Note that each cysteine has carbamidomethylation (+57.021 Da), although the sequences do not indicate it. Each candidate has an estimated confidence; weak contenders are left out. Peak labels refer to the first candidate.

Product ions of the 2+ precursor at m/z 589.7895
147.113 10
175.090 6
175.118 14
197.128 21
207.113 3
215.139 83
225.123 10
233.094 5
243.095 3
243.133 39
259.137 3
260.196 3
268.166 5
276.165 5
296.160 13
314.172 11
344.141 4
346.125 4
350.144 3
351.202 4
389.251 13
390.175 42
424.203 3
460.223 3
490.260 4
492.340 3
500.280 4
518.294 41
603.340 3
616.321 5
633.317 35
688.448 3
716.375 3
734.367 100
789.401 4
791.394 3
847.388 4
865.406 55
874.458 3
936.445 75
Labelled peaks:
m/z 175.118: y1
m/z 276.165: y2
m/z 389.251: y3
m/z 518.294: y4
m/z 633.317: y5
m/z 734.367: y6
m/z 865.406: y7
m/z 936.445: y8
m/z 243.133: b2
m/z 314.172: b3
m/z 259.137: y2-NH3
m/z 500.280: y4-H2O
m/z 847.388: y7-H2O
m/z 424.203: y7-H2O 2+
m/z 225.123: b2-H2O
m/z 296.160: b3-H2O
m/z 215.139: a2
m/z 233.094: int(MT)
m/z 346.125: int(TDE)
Plausible peptides:
1. ELAMTDELTR | 99%
Precursor mass error: -0.4 ppm | Matched intensity: 79% | Cleavages seen: 8 of 9 | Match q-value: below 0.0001 | From protein: diguanylate cyclase (B9G79_00860, A0A1Z3N416) | Location: 452-461 | Observed mass: 1177.564 Da

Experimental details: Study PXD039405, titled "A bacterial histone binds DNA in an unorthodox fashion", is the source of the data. Proteolytic enzyme: trypsin. For these spectra the fragmentation method was HCD.